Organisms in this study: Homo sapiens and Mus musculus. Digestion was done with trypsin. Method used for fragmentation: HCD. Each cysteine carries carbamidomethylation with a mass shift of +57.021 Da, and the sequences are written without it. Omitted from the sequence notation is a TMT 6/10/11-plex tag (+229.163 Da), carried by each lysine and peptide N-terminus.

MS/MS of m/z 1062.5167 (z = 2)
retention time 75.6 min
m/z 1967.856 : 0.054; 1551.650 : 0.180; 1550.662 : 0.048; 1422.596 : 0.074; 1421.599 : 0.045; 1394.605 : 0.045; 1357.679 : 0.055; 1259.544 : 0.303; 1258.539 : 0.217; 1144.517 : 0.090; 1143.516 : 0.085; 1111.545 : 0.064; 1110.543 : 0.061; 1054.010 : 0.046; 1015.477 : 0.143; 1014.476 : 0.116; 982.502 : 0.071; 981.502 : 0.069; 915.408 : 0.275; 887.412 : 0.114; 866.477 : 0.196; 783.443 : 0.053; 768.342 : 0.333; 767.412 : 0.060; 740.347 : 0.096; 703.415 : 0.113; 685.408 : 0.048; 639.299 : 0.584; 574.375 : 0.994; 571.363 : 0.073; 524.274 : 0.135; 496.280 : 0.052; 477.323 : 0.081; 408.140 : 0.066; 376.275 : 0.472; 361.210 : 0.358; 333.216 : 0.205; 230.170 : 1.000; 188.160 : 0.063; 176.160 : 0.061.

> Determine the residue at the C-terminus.
K (lysine).

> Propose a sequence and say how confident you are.
MYDEFVEDYEPTK
Match probability: 99%
Could also be: -

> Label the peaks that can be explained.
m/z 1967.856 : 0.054 ?; 1551.650 : 0.180 ?; 1550.662 : 0.048 b(10); 1422.596 : 0.074 b(9) iso1; 1421.599 : 0.045 b(9); 1394.605 : 0.045 ?; 1357.679 : 0.055 ?; 1259.544 : 0.303 b(8) iso1; 1258.539 : 0.217 b(8); 1144.517 : 0.090 b(7) iso1; 1143.516 : 0.085 b(7); 1111.545 : 0.064 y(7) iso1; 1110.543 : 0.061 y(7); 1054.010 : 0.046 parent-NH3++; 1015.477 : 0.143 b(6) iso1; 1014.476 : 0.116 b(6); 982.502 : 0.071 y(6) iso1; 981.502 : 0.069 y(6); 915.408 : 0.275 b(5); 887.412 : 0.114 a(5); 866.477 : 0.196 y(5); 783.443 : 0.053 ?; 768.342 : 0.333 b(4); 767.412 : 0.060 ?; 740.347 : 0.096 a(4); 703.415 : 0.113 y(4); 685.408 : 0.048 y(4)-H2O; 639.299 : 0.584 b(3); 574.375 : 0.994 y(3); 571.363 : 0.073 ?; 524.274 : 0.135 b(2); 496.280 : 0.052 a(2); 477.323 : 0.081 y(2); 408.140 : 0.066 internal YDE; 376.275 : 0.472 y(1); 361.210 : 0.358 b(1); 333.216 : 0.205 a(1); 230.170 : 1.000 whole tag; 188.160 : 0.063 ?; 176.160 : 0.061 ?.

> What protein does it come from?
Ras-related protein Ral-A (RALA, P11233, Homo sapiens), residues 35 to 47; number of other genes with the same peptide: 3.

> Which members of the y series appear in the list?
y1, y2, y3, y4, y5, y6 and y7.

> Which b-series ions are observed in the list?
b1, b2, b3, b4, b5, b6, b7, b8, b9 and b10.